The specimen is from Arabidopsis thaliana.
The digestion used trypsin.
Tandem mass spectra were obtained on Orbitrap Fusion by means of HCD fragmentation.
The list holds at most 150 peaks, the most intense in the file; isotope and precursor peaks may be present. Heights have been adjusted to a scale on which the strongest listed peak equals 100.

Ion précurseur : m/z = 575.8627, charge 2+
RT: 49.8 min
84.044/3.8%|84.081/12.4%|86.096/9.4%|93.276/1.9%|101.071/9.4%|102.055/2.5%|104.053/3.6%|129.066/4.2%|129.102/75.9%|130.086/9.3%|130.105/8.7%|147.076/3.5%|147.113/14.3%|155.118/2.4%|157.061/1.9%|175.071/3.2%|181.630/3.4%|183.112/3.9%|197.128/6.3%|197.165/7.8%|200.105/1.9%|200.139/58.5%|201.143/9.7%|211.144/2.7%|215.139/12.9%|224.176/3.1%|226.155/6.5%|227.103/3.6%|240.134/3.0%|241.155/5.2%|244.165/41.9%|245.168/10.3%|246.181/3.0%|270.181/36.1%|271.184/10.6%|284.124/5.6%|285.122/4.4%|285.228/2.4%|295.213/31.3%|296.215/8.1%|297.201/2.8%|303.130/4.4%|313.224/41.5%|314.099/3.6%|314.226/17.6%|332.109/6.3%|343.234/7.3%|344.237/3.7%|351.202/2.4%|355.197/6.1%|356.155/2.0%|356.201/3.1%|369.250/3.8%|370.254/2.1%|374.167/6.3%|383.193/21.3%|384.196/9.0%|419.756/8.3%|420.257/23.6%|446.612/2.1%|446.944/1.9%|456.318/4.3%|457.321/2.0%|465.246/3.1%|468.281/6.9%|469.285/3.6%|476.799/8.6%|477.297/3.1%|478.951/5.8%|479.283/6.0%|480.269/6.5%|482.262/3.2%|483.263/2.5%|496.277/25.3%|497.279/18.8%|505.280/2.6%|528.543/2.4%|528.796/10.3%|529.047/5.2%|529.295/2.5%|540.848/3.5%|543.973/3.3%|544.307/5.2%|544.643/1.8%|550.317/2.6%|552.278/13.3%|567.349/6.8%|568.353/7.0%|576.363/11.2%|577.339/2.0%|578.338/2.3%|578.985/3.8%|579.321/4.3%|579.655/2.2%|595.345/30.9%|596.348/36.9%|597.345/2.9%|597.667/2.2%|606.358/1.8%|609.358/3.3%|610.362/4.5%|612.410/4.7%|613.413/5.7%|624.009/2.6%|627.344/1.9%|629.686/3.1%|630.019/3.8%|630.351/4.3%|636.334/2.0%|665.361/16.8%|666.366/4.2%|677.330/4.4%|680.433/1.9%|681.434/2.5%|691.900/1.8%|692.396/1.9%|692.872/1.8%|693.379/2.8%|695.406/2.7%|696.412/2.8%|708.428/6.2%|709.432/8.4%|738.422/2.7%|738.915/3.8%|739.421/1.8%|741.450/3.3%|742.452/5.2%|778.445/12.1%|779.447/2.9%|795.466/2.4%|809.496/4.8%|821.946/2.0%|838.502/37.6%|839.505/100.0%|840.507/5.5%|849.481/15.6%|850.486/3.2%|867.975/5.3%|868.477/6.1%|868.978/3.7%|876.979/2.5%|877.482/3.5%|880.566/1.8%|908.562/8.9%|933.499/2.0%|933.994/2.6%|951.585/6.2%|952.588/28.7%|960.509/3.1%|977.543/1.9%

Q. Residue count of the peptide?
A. Length: 11 residues.

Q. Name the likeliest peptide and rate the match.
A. AKLPEGVIVPK
Assignment confidence: high, 99%

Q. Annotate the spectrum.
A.
immonium E-H2O 84.04
immonium K-NH3 84.08
immonium L/I 86.10
immonium E 102.06
y1-H2O 129.10
y1-NH3 130.09
y1-H2O isotope 130.11
y1 147.11
b2-NH3 183.11
b2 200.14
b2 isotope 201.14
y2-H2O 226.16
y2 244.17
y2 isotope 245.17
internal GVI 270.18
internal GVI isotope 271.18
internal PEG 284.12
a3 285.23
b3-H2O 295.21
b3-H2O isotope 296.22
b3 313.22
b3 isotope 314.23
y3 343.23
y3 isotope 344.24
internal GVIV 369.25
internal PEGV 383.19
internal PEGV isotope 384.20
y8++ 419.76
y4 456.32
y4 isotope 457.32
internal KLPE 468.28
internal KLPE isotope 469.29
internal PEGVI 496.28
p-NH3++ 567.35
internal PEGVIV 595.35
y6 612.41
b7 695.41
y7 741.45
y8 838.50
y9 951.59

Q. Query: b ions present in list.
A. b2, b3 and b7.

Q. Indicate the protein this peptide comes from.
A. Light-harvesting complex-like protein OHP1, chloroplastic (OHP1, O81208), residues 42 to 52; number of other genes with the same peptide: 2.